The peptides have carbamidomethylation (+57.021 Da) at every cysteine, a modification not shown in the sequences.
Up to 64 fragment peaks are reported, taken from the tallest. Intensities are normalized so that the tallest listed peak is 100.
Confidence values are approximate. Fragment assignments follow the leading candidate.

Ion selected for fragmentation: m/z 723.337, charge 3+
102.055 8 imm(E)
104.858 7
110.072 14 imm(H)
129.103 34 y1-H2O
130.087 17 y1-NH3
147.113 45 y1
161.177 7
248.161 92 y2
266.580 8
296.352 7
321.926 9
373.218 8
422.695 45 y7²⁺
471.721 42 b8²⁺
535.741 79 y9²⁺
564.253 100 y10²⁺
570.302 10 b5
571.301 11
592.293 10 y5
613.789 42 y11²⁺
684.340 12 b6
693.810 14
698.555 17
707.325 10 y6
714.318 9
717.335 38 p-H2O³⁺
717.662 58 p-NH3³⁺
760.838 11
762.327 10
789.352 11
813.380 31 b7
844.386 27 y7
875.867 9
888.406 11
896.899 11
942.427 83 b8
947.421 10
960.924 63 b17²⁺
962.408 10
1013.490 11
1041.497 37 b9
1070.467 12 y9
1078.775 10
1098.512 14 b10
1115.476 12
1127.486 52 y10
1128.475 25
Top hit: GERVQNEEVGPEHDSQETK
Certainty: 0.99
Modifications: none | Share of listed intensity explained: 81% | Backbone bonds with an ion: 11 of 18 | From protein: CapZ-interacting protein (RCSD1, Q6JBY9) | Protein's organism: Homo sapiens | Order not fixed by the main ion series: G1-Q5, P11-E12, S15-E17

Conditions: The sample analysed here came from Homo sapiens. Peptides were generated by digestion with trypsin. Fragmentation = HCD.